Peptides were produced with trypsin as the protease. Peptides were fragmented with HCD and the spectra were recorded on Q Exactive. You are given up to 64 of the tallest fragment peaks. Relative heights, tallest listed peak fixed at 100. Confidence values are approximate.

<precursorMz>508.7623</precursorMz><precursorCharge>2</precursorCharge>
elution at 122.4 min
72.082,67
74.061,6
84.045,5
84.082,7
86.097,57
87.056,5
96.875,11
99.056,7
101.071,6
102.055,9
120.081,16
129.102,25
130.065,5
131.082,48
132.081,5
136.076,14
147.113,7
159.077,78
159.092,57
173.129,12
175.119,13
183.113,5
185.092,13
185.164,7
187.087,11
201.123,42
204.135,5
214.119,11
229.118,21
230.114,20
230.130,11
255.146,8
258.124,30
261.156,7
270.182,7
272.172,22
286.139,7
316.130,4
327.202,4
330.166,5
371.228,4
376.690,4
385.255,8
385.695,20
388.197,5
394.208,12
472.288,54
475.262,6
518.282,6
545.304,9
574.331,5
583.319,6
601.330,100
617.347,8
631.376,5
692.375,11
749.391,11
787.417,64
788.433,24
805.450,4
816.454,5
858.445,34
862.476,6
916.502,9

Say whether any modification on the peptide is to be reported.
No, there is none to report.

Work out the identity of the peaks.
601.330 is y5, 159.077 is b2, 787.417 is y6, 86.097 is Imm-L/I, 159.092 is Imm-W, 472.288 is y4, 131.082 is a2, 201.123 is int(SL), 858.445 is y7, 258.124 is int(AW), 272.172 is y2, 230.114 is b3, 385.695 is y6-17^2+, 175.119 is y1, 173.129 is int(SL-28), 394.208 is y6^2+, 230.130 is int(AW-28), 102.055 is Imm-E, 255.146 is y2-17, 385.255 is y3, 583.319 is y5-18, 183.113 is int(SL-18), 84.045 is Imm-E-18, 330.166 is int(ESL), 316.130 is int(WE)

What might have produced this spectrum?
SAAWESLPR (99%)

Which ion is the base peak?
The signal at m/z 601.330 is annotated y5: the last 5 residues (ESLPR), charge 1+.

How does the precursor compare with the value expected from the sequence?
Against the calculated m/z of 508.7616, the error is +1.3 ppm.